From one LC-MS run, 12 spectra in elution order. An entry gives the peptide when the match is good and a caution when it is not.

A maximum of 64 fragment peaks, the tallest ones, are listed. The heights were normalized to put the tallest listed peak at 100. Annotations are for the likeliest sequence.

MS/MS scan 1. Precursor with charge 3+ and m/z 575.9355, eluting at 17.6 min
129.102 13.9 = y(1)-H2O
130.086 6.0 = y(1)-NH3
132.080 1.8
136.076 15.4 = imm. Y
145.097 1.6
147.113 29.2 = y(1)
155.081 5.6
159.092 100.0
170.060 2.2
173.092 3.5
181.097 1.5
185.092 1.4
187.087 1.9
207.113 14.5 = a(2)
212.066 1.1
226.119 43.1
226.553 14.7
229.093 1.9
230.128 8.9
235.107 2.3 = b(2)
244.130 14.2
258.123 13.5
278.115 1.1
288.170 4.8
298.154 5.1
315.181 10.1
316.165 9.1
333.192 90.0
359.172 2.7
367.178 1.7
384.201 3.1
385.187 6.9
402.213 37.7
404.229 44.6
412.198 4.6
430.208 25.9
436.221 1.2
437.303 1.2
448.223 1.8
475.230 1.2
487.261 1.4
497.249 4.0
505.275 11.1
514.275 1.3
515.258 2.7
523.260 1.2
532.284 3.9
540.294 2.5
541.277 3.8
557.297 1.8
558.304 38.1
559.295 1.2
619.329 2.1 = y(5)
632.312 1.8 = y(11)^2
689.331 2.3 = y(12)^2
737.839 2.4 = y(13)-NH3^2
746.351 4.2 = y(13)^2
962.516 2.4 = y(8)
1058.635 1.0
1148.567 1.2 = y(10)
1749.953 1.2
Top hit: AYNNDGESQKTELEK, probability 0.90
PTMs: none; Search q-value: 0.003

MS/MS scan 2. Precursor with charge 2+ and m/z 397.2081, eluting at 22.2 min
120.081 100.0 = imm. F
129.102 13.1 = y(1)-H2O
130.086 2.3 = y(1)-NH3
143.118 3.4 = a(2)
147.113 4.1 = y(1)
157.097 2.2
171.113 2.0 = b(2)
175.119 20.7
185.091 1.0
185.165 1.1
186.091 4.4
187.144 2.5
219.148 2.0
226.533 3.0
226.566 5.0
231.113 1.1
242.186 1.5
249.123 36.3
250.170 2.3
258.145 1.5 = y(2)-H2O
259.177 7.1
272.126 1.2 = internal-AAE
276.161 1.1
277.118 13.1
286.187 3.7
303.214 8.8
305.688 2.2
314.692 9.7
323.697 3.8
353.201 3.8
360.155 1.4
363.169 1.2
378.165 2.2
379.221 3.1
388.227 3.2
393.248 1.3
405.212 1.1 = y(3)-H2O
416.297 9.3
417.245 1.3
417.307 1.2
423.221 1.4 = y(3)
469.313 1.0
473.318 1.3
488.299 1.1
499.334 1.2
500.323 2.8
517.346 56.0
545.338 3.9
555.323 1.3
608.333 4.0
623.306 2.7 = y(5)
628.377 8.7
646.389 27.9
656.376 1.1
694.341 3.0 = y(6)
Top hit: VAAEFEK, probability 0.65

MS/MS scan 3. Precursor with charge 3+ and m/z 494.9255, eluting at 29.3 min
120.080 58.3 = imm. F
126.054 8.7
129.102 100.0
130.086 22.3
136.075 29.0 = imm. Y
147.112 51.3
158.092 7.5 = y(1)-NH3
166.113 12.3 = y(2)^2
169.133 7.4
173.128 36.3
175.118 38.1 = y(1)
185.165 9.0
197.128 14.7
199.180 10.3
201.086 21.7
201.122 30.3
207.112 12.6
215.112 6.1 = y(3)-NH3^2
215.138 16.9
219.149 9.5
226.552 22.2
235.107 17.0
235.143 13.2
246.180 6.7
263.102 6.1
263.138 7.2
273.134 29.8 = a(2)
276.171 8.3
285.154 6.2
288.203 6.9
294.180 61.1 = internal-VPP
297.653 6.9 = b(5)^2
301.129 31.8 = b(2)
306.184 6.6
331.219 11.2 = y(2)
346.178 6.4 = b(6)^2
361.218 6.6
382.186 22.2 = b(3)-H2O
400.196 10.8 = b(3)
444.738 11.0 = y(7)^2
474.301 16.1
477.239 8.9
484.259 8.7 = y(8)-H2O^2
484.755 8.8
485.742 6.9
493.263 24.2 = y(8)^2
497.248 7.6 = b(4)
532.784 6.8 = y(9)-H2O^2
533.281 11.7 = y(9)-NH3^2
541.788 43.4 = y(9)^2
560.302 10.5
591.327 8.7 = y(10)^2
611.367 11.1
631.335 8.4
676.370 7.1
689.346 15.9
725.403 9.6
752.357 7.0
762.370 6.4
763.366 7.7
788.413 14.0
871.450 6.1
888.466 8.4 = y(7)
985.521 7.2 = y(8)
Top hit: HYVPPPFTPDRR via the M+1 peak, probability 0.99
PTMs: none; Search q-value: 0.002

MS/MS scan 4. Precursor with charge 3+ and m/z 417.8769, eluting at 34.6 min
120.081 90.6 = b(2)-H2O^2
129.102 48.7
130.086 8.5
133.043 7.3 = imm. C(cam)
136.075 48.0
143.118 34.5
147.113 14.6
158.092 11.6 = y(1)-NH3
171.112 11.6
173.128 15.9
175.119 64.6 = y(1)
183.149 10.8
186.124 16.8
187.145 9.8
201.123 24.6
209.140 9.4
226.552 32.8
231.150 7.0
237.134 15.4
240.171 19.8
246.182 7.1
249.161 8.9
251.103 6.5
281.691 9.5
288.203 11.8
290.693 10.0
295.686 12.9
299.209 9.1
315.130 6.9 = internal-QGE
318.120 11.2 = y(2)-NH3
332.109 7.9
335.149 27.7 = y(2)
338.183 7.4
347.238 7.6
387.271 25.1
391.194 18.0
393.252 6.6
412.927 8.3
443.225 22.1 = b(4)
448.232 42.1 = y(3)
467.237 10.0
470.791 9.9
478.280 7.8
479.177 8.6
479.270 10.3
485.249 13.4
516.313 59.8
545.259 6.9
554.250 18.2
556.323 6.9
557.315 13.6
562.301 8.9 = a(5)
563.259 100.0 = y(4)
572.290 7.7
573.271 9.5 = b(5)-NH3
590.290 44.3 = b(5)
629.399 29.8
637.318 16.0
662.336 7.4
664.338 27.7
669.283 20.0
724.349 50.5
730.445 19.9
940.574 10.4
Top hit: KQGEFVDLC[Carbamidomethyl]R, probability 0.99
PTMs: carbamidomethylation on C9; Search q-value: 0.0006

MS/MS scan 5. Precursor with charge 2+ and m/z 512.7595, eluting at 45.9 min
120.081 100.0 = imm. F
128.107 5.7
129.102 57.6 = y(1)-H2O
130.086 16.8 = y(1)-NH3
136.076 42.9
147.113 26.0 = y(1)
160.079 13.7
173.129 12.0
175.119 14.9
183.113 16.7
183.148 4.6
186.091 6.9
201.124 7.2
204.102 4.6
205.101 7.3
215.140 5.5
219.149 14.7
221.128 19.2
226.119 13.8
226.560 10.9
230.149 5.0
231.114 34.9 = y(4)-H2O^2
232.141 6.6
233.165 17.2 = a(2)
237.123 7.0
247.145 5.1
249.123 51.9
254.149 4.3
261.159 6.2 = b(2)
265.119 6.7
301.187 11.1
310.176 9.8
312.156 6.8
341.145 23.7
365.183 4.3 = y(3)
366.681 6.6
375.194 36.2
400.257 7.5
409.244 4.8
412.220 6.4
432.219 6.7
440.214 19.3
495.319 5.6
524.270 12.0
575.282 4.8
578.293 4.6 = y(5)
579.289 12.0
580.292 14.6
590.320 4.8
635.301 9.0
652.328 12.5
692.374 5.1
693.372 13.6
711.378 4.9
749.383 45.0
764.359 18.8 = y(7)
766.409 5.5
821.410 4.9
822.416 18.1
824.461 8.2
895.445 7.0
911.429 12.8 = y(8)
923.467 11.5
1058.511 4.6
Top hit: IFADVNSMK, probability 0.99
PTMs: none; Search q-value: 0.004

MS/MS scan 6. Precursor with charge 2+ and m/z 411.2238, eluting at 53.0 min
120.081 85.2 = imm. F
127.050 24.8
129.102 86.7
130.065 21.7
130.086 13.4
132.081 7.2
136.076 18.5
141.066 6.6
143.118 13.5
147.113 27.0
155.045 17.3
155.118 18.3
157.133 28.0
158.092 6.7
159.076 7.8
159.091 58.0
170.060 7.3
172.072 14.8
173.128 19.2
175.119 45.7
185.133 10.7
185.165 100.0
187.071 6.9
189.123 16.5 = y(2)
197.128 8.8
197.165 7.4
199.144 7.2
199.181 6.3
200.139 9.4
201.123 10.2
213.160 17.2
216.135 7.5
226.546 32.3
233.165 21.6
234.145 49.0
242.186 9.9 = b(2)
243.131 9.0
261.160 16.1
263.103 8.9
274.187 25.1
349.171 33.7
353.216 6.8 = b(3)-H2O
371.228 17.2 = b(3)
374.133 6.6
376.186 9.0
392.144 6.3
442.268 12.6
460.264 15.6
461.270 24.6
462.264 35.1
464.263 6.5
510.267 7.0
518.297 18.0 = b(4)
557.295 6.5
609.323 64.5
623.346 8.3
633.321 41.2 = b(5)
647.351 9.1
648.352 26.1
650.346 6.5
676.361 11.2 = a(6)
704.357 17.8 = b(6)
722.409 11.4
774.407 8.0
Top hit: KLEFDAV, probability 0.60

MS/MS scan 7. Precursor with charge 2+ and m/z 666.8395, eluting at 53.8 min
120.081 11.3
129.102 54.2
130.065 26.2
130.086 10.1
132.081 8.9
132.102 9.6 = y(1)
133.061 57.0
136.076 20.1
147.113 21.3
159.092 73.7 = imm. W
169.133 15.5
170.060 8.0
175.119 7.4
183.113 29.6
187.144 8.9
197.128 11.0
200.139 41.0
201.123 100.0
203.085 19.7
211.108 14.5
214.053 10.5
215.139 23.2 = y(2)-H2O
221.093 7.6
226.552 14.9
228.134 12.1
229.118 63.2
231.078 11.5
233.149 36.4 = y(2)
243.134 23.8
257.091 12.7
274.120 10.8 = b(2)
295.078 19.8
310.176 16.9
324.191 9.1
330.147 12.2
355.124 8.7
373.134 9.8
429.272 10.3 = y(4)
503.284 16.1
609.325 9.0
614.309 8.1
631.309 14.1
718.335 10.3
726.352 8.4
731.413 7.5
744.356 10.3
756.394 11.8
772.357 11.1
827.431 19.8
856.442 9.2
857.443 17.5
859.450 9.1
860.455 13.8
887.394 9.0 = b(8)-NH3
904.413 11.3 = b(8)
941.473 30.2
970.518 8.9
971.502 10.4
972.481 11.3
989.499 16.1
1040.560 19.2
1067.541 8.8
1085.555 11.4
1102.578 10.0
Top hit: WSTGDTKQPVTL, probability 0.45

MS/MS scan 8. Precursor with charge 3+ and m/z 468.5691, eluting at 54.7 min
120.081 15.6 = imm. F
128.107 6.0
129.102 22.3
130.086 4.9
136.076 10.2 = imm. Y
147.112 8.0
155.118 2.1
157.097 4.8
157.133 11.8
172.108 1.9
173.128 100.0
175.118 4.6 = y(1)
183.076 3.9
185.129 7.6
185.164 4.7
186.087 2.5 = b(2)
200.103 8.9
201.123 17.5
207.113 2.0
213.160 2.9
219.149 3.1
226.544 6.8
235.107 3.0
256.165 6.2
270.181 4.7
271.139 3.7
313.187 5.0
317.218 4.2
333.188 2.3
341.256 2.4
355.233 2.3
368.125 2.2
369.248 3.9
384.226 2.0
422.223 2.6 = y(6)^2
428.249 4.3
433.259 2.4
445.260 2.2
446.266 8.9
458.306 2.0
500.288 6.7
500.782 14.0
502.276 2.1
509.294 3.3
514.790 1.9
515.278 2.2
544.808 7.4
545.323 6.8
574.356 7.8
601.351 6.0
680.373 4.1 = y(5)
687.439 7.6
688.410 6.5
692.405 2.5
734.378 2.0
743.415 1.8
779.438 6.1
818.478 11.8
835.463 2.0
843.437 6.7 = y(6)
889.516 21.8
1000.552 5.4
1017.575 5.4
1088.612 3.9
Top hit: ANDFIYFETKR, probability 0.35

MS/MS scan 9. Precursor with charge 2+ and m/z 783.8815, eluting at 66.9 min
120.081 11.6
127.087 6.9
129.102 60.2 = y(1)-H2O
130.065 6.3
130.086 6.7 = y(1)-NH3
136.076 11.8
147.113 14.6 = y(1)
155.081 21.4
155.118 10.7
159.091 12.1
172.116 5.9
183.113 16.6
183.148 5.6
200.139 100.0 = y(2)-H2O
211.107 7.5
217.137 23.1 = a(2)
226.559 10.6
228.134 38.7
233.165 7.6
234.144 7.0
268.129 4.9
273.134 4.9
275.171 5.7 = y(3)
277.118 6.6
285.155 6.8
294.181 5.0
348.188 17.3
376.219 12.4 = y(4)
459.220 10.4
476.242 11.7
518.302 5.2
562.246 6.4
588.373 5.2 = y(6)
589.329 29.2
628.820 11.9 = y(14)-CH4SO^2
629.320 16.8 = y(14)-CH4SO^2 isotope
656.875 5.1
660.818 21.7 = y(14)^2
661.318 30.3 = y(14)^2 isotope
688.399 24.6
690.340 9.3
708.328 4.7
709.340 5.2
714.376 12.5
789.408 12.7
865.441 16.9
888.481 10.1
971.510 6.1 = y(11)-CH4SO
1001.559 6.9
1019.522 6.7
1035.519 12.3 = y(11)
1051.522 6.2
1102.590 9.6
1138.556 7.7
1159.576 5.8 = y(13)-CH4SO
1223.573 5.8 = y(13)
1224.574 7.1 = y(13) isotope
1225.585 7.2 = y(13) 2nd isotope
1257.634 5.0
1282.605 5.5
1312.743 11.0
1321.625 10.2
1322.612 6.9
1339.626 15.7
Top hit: MIPGMGGAM[Oxidation]DLVTGAK via the M+2 peak, probability 0.65 or MIPGM[Oxidation]GGAMDLVTGAK via the M+2 peak, probability 0.25
Positional isomers that this scan does not fully resolve.

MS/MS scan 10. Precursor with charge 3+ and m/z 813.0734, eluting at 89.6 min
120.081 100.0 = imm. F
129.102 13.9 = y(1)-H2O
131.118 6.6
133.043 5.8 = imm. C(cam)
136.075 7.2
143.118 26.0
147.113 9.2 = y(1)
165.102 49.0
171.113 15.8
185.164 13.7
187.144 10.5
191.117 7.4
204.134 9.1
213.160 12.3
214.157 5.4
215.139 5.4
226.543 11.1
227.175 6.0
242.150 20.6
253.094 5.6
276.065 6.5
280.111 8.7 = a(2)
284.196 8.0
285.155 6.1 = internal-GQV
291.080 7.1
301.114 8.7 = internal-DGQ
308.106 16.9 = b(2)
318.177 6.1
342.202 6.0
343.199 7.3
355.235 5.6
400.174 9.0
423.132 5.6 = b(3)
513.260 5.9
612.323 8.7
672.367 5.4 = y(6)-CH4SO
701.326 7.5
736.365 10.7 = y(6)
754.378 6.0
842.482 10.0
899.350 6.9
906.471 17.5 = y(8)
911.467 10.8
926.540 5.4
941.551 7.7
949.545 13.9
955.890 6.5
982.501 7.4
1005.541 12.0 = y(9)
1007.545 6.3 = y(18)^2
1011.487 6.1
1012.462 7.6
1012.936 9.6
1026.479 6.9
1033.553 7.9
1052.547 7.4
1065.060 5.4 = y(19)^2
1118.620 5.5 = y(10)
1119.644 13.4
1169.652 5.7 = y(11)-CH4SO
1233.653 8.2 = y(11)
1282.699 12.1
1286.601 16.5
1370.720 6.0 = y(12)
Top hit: FC[Carbamidomethyl]DGQVLVFHDIVGLSQM[Oxidation]NLK via the M+1 peak, probability 0.90
PTMs: carbamidomethylation on C2 and oxidation on M18; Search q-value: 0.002

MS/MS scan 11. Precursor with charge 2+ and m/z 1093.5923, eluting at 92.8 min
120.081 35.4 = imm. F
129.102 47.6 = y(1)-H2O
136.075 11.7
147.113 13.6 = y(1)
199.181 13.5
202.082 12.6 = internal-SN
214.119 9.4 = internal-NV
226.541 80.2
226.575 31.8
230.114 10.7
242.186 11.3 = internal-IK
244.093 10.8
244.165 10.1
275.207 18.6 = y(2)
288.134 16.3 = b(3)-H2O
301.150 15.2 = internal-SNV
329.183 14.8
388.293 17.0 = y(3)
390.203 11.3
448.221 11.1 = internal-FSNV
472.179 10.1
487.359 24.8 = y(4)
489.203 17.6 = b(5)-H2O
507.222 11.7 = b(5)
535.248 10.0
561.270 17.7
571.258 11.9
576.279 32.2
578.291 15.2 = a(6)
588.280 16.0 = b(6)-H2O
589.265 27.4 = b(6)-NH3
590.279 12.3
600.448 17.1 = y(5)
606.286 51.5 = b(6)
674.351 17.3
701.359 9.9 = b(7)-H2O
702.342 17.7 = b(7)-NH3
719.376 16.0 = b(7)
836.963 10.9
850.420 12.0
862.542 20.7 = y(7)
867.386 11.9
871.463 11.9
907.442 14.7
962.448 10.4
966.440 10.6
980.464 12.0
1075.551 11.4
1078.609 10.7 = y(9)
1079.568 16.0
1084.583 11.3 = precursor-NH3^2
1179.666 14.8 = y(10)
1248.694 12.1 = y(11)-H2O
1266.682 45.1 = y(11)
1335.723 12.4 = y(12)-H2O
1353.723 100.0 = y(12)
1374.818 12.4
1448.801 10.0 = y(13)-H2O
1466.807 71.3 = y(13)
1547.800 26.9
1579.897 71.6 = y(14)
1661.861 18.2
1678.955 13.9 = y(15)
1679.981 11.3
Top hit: ASFSNVLLSSTTDFDIVIKK via the M+1 peak, probability 0.99
PTMs: none; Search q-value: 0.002

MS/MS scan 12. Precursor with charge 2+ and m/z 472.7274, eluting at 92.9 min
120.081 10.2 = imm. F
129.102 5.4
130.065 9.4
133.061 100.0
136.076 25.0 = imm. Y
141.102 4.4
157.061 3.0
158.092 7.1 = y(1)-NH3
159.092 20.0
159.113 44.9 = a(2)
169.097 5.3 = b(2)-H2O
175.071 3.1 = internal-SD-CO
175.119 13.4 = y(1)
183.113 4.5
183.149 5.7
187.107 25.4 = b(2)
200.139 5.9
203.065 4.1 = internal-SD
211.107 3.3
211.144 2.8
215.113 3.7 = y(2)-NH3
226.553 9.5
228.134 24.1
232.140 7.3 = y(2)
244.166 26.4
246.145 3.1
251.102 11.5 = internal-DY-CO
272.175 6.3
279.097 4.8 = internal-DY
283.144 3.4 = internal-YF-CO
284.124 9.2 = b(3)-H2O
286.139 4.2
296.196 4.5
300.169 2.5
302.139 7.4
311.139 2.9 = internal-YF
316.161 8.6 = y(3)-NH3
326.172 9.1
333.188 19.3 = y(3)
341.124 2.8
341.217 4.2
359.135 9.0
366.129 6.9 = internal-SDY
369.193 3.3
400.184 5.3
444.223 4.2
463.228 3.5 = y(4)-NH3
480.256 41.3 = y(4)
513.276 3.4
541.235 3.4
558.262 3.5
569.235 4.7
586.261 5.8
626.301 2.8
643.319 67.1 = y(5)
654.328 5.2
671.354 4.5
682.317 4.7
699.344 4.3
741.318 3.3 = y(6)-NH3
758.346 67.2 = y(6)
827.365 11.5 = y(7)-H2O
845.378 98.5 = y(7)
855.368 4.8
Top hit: VSDYFTGR, probability 0.99
PTMs: none; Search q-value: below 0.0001

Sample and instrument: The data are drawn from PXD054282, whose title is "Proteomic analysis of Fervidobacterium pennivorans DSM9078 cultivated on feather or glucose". The biological source of the sample is Fervidobacterium pennivorans DSM 9078. Sample conditions: strain: DSM 9078; genome: CP003260. The sample was digested using trypsin. Spectrometer: Orbitrap Exploris 480.